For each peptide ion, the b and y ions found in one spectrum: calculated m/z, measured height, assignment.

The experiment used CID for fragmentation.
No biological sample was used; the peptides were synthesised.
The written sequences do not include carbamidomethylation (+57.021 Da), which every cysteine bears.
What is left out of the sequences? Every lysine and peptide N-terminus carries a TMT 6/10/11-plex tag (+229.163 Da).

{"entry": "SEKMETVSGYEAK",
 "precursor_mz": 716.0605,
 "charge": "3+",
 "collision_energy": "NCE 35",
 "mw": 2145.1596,
 "mass": [317.202, 376.276, 402.255, 446.245, 447.313, 467.775, 532.297, 542.298, 576.355, 582.820, 632.355, 672.339, 675.871, 704.381, 739.419, 785.913, 796.440, 803.503, 850.434, 850.968, 883.472, 885.953, 915.490, 934.543, 982.541, 1063.586, 1083.588, 1164.633, 1212.631, 1263.702, 1343.671, 1407.755, 1570.819, 1699.861],
 "i": [2, 25, 8, 12, 58, 14, 85, 1, 42, 89, 100, 4, 85, 37, 22, 53, 55, 2, 2, 90, 79, 35, 4, 2, 17, 5, 22, 3, 4, 4, 2, 1, 1, 1],
 "assignment": ["b1", "y1", "b3^2", "b2", "y2", "b4^2", "b5^2", "y8^2", "y3", "b6^2", "b7^2", "y10^2", "b8^2", "b9^2", "y4", "b10^2", "y5", "b3", "b11^2", "y11^2", "y6", "b12^2", "y12^2", "b4", "y7", "b5", "y8", "b6", "y9", "b7", "y10", "b9", "b10", "b11"]}

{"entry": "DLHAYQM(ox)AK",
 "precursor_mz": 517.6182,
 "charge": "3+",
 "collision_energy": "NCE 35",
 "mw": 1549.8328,
 "mass": [298.174, 333.692, 345.197, 361.707, 376.276, 415.224, 443.239, 447.313, 458.281, 479.253, 547.287, 552.771, 588.289, 594.348, 595.340, 603.829, 666.377, 722.407, 829.441, 885.470, 956.507, 957.499],
 "i": [55, 74, 45, 19, 68, 61, 23, 94, 16, 100, 3, 74, 45, 77, 77, 32, 52, 32, 39, 6, 6, 6],
 "assignment": ["b3^2", "b4^2", "b1", "y4^2", "y1", "b5^2", "y5^2", "y2", "b2", "b6^2", "y7^2", "b7^2", "b8^2", "y3", "b3", "y8^2", "b4", "y4", "b5", "y5", "y6", "b6"]}

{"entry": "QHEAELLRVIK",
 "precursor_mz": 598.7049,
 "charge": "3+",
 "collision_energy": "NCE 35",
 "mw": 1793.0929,
 "mass": [248.147, 312.669, 348.187, 358.229, 372.768, 376.276, 412.709, 429.310, 469.251, 485.852, 489.360, 495.288, 525.793, 550.374, 585.892, 588.428, 603.843, 624.330, 650.414, 653.377, 695.367, 709.919, 718.943, 744.529, 824.410, 857.613, 937.494, 970.697, 1050.578, 1099.740, 1170.777],
 "i": [6, 9, 11, 20, 4, 42, 53, 4, 50, 100, 36, 16, 14, 5, 77, 38, 13, 33, 22, 10, 12, 24, 90, 9, 34, 2, 7, 2, 5, 1, 1],
 "assignment": ["b2^2", "b3^2", "b4^2", "b1", "y4^2", "y1", "b5^2", "y5^2", "b6^2", "y6^2", "y2", "b2", "b7^2", "y7^2", "y8^2", "y3", "b8^2", "b3", "y9^2", "b9^2", "b4", "b10^2", "y10^2", "y4", "b5", "y5", "b6", "y6", "b7", "y7", "y8"]}

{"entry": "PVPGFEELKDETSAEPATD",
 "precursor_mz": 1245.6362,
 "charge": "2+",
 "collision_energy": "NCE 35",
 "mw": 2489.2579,
 "mass": [403.182, 426.291, 727.434, 728.434, 785.948, 850.469, 856.477, 900.993, 944.509, 980.027, 985.519, 1035.411, 1044.549, 1093.075, 1098.603, 1128.594, 1179.117, 1392.669, 1455.861, 1505.753, 1570.888, 1634.796, 1699.931],
 "i": [1, 8, 1, 3, 14, 5, 2, 6, 4, 9, 4, 4, 100, 5, 2, 12, 8, 1, 2, 2, 5, 2, 1],
 "assignment": ["y4", "b2", "b5", "b9^2", "b10^2", "b11^2", "b6", "b12^2", "b13^2", "b14^2", "b7", "y10", "b15^2", "b16^2", "b8", "b17^2", "b18^2", "y11", "b9", "y12", "b10", "y13", "b11"]}

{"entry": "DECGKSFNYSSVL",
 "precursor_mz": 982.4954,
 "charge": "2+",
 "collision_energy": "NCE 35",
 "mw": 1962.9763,
 "mass": [345.197, 474.240, 568.298, 634.270, 637.353, 641.829, 665.864, 682.341, 691.292, 698.850, 745.879, 780.382, 810.400, 823.898, 829.409, 867.414, 916.948, 1048.550, 1135.582, 1273.699, 1282.650, 1330.720, 1396.693, 1490.751, 1559.756, 1619.794, 1646.788],
 "i": [21, 7, 5, 4, 5, 8, 2, 2, 4, 46, 3, 40, 16, 37, 4, 97, 100, 9, 5, 2, 3, 4, 3, 6, 2, 8, 1],
 "assignment": ["b1", "b2", "y5", "b3", "y9^2", "b7^2", "y10^2", "y6", "b4", "b8^2", "y11^2", "b9^2", "y12^2", "b10^2", "y7", "b11^2", "b12^2", "b5", "b6", "y9", "b7", "y10", "b8", "y11", "b9", "y12", "b10"]}

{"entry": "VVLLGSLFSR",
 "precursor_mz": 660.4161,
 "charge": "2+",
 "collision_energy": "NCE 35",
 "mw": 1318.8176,
 "mass": [262.151, 329.239, 409.219, 428.307, 522.303, 541.391, 609.336, 654.475, 666.357, 711.497, 779.441, 798.529, 892.525, 911.613, 991.594, 1058.681, 1145.713],
 "i": [2, 53, 4, 49, 4, 73, 8, 2, 40, 15, 42, 27, 55, 19, 100, 15, 10],
 "assignment": ["y2", "b1", "y3", "b2", "y4", "b3", "y5", "b4", "y6", "b5", "y7", "b6", "y8", "b7", "y9", "b8", "b9"]}

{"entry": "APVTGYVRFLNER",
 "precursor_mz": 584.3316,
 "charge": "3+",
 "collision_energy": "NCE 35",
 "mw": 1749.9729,
 "mass": [175.119, 301.207, 304.162, 398.260, 418.204, 467.267, 497.328, 531.289, 537.319, 548.799, 577.309, 598.376, 610.853, 627.833, 655.398, 667.395, 677.367, 678.357, 724.417, 725.894, 788.938, 818.461, 917.529],
 "i": [8, 18, 3, 2, 7, 2, 11, 8, 16, 2, 3, 7, 8, 4, 25, 8, 2, 22, 33, 100, 91, 23, 6],
 "assignment": ["y1", "b1", "y2", "b2", "y3", "y7^2", "b3", "y4", "b8^2", "y8^2", "y9^2", "b4", "b9^2", "y10^2", "b5", "b10^2", "y11^2", "y5", "b11^2", "y12^2", "b12^2", "b6", "b7"]}

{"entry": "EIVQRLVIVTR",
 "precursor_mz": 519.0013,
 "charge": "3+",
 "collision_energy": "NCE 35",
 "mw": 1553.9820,
 "mass": [175.119, 276.167, 359.213, 375.235, 428.266, 428.790, 472.297, 484.808, 488.319, 492.819, 534.342, 542.353, 571.365, 587.388, 590.884, 598.896, 640.419, 690.942, 699.424, 700.472, 1067.677, 1180.761],
 "i": [9, 2, 9, 8, 23, 13, 14, 6, 24, 5, 13, 4, 24, 22, 49, 25, 49, 34, 54, 100, 1, 2],
 "assignment": ["y1", "y2", "b1", "y3", "b5^2", "y7^2", "b2", "b6^2", "y4", "y8^2", "b7^2", "y9^2", "b3", "y5", "b8^2", "y10^2", "b9^2", "b10^2", "b4", "y6", "b7", "b8"]}

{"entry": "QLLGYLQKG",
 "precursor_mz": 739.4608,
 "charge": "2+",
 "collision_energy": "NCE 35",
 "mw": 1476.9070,
 "mass": [358.229, 433.297, 471.313, 504.308, 560.850, 561.356, 584.397, 641.418, 674.440, 701.945, 804.482, 837.503, 894.525, 917.566, 1007.609, 1045.624, 1120.693],
 "i": [41, 17, 54, 5, 2, 21, 56, 24, 36, 59, 29, 18, 100, 22, 53, 20, 50],
 "assignment": ["b1", "y2", "b2", "y7^2", "y8^2", "y3", "b3", "b4", "y4", "b8^2", "b5", "y5", "y6", "b6", "y7", "b7", "y8"]}

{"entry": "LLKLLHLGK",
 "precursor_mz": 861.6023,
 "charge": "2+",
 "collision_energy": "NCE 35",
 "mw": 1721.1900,
 "mass": [343.254, 376.276, 433.297, 456.338, 463.844, 520.386, 546.381, 588.915, 633.937, 645.457, 673.968, 683.440, 690.479, 796.524, 813.596, 909.608, 926.680, 1039.764, 1176.823, 1266.866, 1289.907, 1346.929, 1379.950],
 "i": [8, 23, 79, 12, 4, 8, 62, 27, 15, 8, 8, 100, 42, 62, 65, 44, 58, 92, 67, 23, 65, 17, 23],
 "assignment": ["b1", "y1", "y2", "b2", "b4^2", "b5^2", "y3", "b6^2", "y7^2", "b7^2", "b8^2", "y4", "y8^2", "y5", "b3", "y6", "b4", "b5", "b6", "y7", "b7", "b8", "y8"]}

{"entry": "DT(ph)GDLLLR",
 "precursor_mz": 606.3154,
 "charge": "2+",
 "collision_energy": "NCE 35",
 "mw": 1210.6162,
 "mass": [175.119, 288.203, 315.203, 343.713, 345.197, 401.287, 434.220, 514.371, 526.211, 583.233, 629.398, 686.420, 698.260, 811.344, 867.434, 924.428, 1037.512],
 "i": [4, 7, 4, 9, 26, 11, 3, 85, 35, 25, 8, 100, 42, 11, 16, 11, 12],
 "assignment": ["y1", "y2", "y5^2", "y6^2", "b1", "y3", "y7^2", "y4", "b2", "b3", "y5", "y6", "b4", "b5", "y7", "b6", "b7"]}

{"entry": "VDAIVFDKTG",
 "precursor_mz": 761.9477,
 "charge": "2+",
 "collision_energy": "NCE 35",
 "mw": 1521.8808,
 "mass": [329.239, 444.266, 504.800, 515.303, 534.345, 540.319, 597.832, 628.387, 649.372, 673.908, 724.432, 727.455, 796.440, 874.524, 895.509, 989.551, 1008.593, 1079.630, 1194.657, 1346.808],
 "i": [11, 64, 3, 38, 100, 2, 5, 52, 17, 36, 35, 34, 37, 18, 50, 95, 20, 63, 34, 1],
 "assignment": ["b1", "b2", "y7^2", "b3", "y3", "y8^2", "y9^2", "b4", "y4", "b8^2", "b9^2", "b5", "y5", "b6", "y6", "b7", "y7", "y8", "y9", "b8"]}

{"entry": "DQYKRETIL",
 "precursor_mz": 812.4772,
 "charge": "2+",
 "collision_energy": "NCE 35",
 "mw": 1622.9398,
 "mass": [345.197, 346.234, 473.256, 497.292, 575.343, 576.353, 631.377, 636.319, 640.382, 690.388, 746.930, 988.635, 993.577, 1151.699, 1279.757],
 "i": [12, 2, 3, 2, 9, 6, 36, 2, 100, 19, 24, 3, 3, 3, 11],
 "assignment": ["b1", "y3", "b2", "b4^2", "b5^2", "y7^2", "y5", "b3", "y8^2", "b7^2", "b8^2", "y6", "b4", "y7", "y8"]}

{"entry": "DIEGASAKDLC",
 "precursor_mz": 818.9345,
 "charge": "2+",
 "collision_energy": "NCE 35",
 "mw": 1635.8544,
 "mass": [345.197, 458.281, 587.324, 615.858, 644.345, 673.372, 715.382, 729.914, 764.417, 802.414, 835.455, 873.452, 922.487, 993.524, 1050.545, 1179.588, 1292.672],
 "i": [10, 7, 12, 9, 5, 100, 8, 25, 6, 3, 3, 2, 7, 3, 15, 6, 5],
 "assignment": ["b1", "b2", "b3", "b8^2", "b4", "b9^2", "b5", "b10^2", "y4", "b6", "y5", "b7", "y6", "y7", "y8", "y9", "y10"]}